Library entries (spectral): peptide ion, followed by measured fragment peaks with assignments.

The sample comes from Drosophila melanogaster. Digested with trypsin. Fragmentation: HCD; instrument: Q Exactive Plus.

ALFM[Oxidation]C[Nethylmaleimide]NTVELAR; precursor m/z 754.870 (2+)
picco 110.072: 314
picco 120.081: 792 Imm-F
picco 129.102: 380
picco 136.076: 173
picco 147.113: 162
picco 157.134: 480 a2
picco 175.119: 331 y1
picco 185.129: 400 b2
picco 190.053: 168
picco 200.103: 173
picco 209.103: 225
picco 209.140: 155
picco 214.086: 553
picco 215.139: 390 int. EL-CO
picco 228.135: 117
picco 237.135: 151
picco 243.134: 202 int. EL
picco 246.156: 227 y2
picco 295.111: 193 int. FM[Oxidation]
picco 305.080: 124
picco 332.197: 289 b3
picco 359.241: 164 y3
picco 488.283: 268 y4
picco 571.382: 110
picco 587.352: 188 y5
picco 589.273: 175 y9^2
picco 630.805: 164 y10-CH4SO^2
picco 639.281: 187
picco 662.805: 253 y10^2
picco 688.400: 202 y6
picco 802.444: 311 y7
picco 867.391: 262
picco 980.475: 185
picco 1030.498: 999 y8
picco 1067.507: 380
picco 1113.535: 238 y9-CH4SO
picco 1177.534: 317 y9
picco 1260.604: 169 y10-CH4SO
picco 1266.604: 189
picco 1324.604: 159 y10
How sure: 90%

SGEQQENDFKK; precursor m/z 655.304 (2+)
picco 97.168: 649
picco 97.172: 364
picco 102.055: 317 Imm-E
picco 110.893: 187
picco 120.081: 211 Imm-F
picco 129.103: 872 y1-H2O
picco 130.086: 456 y1-NH3
picco 145.061: 392 b2
picco 147.113: 999 y1
picco 206.065: 186
picco 221.531: 192
picco 225.525: 226
picco 240.097: 293
picco 258.145: 223
picco 274.103: 460 b3
picco 275.208: 308 y2
picco 291.130: 253
picco 402.161: 404 b4
picco 421.215: 206
picco 422.276: 443 y3
picco 509.751: 342 y8-H2O^2
picco 510.245: 528 y8-NH3^2
picco 518.758: 398 y8^2
picco 565.759: 269
picco 574.275: 444 y9-H2O^2
picco 583.278: 253 y9^2
picco 611.787: 516 y10^2
picco 622.300: 530
picco 646.299: 475 p-H2O^2
picco 646.792: 717 p-NH3^2
picco 648.246: 263
picco 651.348: 517 y5
picco 714.427: 193
picco 721.278: 199
picco 780.392: 800 y6
picco 855.431: 210
picco 891.425: 401 y7-NH3
picco 908.449: 491 y7
picco 1036.501: 280 y8
picco 1053.495: 275
How sure: 99%

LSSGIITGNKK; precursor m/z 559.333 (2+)
picco 84.081: 255 Imm-K-NH3
picco 86.097: 999 Imm-L/I
picco 97.170: 184
picco 102.055: 99
picco 110.072: 116
picco 127.087: 87
picco 129.102: 387 y1-H2O
picco 130.087: 96 y1-NH3
picco 136.076: 270
picco 147.113: 287 y1
picco 171.113: 92 int. GI
picco 173.129: 398 a2
picco 175.119: 173
picco 185.165: 87
picco 201.123: 287 b2
picco 216.098: 182
picco 235.144: 109
picco 270.146: 123 b3-H2O
picco 284.670: 174
picco 290.145: 129
picco 316.669: 106
picco 345.177: 97 b4
picco 459.274: 344 y9^2
picco 502.267: 224
picco 502.796: 192 y10^2
picco 529.330: 89
picco 538.622: 637
picco 538.956: 261
picco 539.291: 108
picco 541.319: 89
picco 547.320: 118 y5
picco 549.307: 112
picco 549.807: 136
picco 644.310: 116
picco 660.405: 334 y6
picco 760.404: 85
picco 830.513: 101 y8
picco 917.368: 89
picco 917.541: 245 y9
picco 1004.573: 137 y10
How sure: 99%

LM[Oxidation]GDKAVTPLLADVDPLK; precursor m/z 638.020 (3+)
picco 147.113: 70 y1
picco 175.119: 28
picco 180.102: 40
picco 183.149: 34 int. PL-CO
picco 185.165: 99
picco 187.144: 57
picco 211.144: 39 int. PL
picco 213.160: 35
picco 215.139: 21
picco 245.096: 57
picco 260.197: 46 y2
picco 283.112: 30
picco 357.250: 68 y3
picco 443.228: 22
picco 465.243: 30 b9^2
picco 499.806: 134
picco 531.805: 999
picco 540.819: 31 y10^2
picco 545.304: 29
picco 554.302: 22
picco 571.345: 40 y5
picco 669.331: 37
picco 686.371: 53 y6
picco 690.327: 42
picco 757.409: 107 y7
picco 782.415: 24
picco 783.418: 39
picco 797.451: 51
picco 803.409: 48
picco 818.513: 90
picco 832.421: 33 b8
picco 870.493: 82 y8
picco 965.551: 32
picco 983.576: 23 y9
picco 998.607: 46
picco 1042.559: 31 b10
picco 1059.540: 40
picco 1062.600: 107
picco 1080.630: 42 y10
picco 1087.589: 49
How sure: 99%

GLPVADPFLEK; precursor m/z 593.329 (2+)
picco 84.045: 57 Imm-E-H2O
picco 84.081: 117 Imm-K-NH3
picco 86.097: 500 Imm-L/I
picco 87.056: 89
picco 97.168: 44
picco 97.171: 39
picco 101.071: 45
picco 102.055: 49 Imm-E
picco 110.072: 57
picco 120.081: 248 Imm-F
picco 128.107: 41
picco 129.103: 211 y1-H2O
picco 130.065: 96
picco 130.086: 64 y1-NH3
picco 136.076: 192
picco 143.118: 280 a2
picco 147.113: 124 y1
picco 169.134: 652 int. PV-CO
picco 170.060: 128
picco 171.113: 105 b2
picco 173.129: 92
picco 175.119: 116
picco 181.097: 50
picco 197.129: 379 int. PV
picco 207.113: 46
picco 258.145: 51 y2-H2O
picco 268.165: 111 b3
picco 349.150: 41
picco 355.069: 170
picco 383.193: 199 int. PVAD
picco 389.239: 47 y3
picco 401.214: 98 y7-H2O^2
picco 508.277: 999 y9^2
picco 609.336: 137
picco 633.361: 480 y5
picco 722.420: 100
picco 748.388: 99 y6
picco 819.425: 585 y7
picco 918.492: 156 y8
picco 1015.547: 159 y9
How sure: 99%